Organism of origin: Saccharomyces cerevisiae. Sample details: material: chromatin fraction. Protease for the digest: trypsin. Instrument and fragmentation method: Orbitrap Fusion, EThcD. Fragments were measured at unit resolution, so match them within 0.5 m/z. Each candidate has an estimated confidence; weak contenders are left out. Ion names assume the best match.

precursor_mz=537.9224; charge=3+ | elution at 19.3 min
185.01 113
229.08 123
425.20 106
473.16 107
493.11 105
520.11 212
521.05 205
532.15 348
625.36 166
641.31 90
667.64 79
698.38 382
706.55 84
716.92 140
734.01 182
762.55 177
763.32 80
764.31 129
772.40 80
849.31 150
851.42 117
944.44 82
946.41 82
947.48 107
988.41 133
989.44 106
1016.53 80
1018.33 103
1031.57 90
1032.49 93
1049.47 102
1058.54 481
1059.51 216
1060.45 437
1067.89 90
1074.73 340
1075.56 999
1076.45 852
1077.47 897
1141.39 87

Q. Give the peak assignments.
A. {"641.31": "y5", "706.55": "y12^2", "425.20": "z3", "625.36": "z5", "762.55": "z6", "849.31": "z7", "698.38": "z12^2", "734.01": "z13^2", "1058.54": "b10", "473.16": "c5", "764.31": "c7", "851.42": "c8", "988.41": "c9", "1075.56": "c10", "532.15": "precursor-18^3"}

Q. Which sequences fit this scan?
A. EASPAQYSHSLHER [firm]

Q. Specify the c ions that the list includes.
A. c5, c7, c8, c9 and c10.

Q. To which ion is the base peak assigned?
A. Identity of m/z 1075.56: c10 - the first 10 residues (EASPAQYSHS), charge 1+.

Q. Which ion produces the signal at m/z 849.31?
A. At m/z 849.31: z7, corresponding to the last 7 residues (SHSLHER), charge 1+.

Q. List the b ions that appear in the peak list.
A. b10.